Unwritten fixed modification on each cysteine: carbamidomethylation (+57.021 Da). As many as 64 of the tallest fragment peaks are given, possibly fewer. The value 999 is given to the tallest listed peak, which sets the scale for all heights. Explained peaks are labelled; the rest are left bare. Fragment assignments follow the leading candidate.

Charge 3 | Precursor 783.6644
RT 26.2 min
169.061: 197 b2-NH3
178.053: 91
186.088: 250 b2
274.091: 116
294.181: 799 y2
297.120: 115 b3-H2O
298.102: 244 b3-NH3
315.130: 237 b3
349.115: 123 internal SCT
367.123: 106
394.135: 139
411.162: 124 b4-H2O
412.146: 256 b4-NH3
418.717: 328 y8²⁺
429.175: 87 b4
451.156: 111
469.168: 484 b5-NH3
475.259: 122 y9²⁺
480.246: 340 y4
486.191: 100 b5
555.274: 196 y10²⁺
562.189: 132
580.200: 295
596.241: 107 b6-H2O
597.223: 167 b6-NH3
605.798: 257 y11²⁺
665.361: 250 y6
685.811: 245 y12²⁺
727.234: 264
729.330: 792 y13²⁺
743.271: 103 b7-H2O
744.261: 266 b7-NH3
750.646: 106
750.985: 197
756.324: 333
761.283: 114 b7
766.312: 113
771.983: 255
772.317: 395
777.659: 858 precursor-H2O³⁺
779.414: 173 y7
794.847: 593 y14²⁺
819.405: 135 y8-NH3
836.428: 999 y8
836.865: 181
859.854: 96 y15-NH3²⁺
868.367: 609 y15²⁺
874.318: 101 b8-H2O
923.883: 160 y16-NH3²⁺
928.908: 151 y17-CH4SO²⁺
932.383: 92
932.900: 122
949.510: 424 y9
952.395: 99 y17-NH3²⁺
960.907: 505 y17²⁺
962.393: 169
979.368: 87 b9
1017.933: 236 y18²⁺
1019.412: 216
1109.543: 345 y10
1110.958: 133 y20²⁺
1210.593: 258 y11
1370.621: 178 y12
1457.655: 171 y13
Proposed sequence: QGENGQM(+15.99)MSCTCLGNGKGEFK
Certainty: 0.99
Mass error: +2.6 ppm; Share of listed intensity explained: 79%; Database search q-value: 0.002; From protein: Fibronectin (FN1, P02751); Order taken from the database: G16-K17, G18-E19, F20-K21

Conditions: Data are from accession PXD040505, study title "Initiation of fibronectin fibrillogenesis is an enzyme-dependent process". The sample was prepared from Homo sapiens. The protease used was trypsin. Fragmentation mode: HCD.